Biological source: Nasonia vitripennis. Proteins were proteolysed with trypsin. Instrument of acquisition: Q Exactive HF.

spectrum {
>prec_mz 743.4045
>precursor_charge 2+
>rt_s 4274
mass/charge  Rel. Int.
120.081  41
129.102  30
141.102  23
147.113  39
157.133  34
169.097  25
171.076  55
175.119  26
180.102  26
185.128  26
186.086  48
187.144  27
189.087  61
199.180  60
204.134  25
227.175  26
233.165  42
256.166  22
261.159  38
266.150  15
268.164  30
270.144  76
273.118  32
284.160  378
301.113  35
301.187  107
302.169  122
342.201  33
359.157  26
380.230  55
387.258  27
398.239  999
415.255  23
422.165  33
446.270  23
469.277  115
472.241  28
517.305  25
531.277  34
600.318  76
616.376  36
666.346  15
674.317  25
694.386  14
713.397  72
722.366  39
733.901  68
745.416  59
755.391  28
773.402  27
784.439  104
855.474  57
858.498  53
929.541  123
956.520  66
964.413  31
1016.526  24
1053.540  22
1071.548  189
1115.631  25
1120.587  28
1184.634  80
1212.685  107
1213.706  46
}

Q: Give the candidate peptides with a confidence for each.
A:
#1 STLIDTAAIMAPPGK, 0.99

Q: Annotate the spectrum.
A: 147.113 is y1, 204.134 is y2, 301.187 is y3, 398.239 is y4, 469.277 is y5, 600.318 is y6, 713.397 is y7, 784.439 is y8, 855.474 is y9, 956.520 is y10, 1071.548 is y11, 1184.634 is y12, 189.087 is b2, 302.169 is b3, 415.255 is b4, 773.402 is b8, 129.102 is y1-18, 380.230 is y4-18, 1053.540 is y11-18, 171.076 is b2-18, 284.160 is b3-18, 755.391 is b8-18, 387.258 is a4, 141.102 is internal AP-28, 157.133 is internal AI-28, 169.097 is internal AP, 185.128 is internal AI, 199.180 is internal LI-28, 227.175 is internal LI, 256.166 is internal AAI, 266.150 is internal APP, 342.201 is internal LID, 359.157 is internal DTAA

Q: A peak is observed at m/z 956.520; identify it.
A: The identity of the m/z 956.520 peak is y10: the last 10 residues (TAAIMAPPGK), charge 1+.